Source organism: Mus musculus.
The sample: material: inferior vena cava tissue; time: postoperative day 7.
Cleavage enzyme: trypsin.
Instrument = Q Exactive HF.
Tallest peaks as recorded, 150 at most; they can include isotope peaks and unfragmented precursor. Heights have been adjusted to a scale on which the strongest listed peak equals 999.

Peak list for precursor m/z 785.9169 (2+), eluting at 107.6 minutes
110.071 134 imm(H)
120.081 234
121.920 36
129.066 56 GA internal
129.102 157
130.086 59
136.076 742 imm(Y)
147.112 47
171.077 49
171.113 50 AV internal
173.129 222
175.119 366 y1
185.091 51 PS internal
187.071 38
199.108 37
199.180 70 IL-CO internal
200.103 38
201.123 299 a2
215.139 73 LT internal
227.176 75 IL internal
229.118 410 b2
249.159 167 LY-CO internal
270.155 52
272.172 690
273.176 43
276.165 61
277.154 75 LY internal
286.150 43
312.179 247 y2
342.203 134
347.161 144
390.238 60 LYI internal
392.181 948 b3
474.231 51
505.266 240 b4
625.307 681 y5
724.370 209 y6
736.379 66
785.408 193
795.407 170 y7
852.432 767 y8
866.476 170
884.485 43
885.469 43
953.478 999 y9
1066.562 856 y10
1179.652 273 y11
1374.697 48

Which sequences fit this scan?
{"DLYILTGAVPSEHR": "firm, 99%"}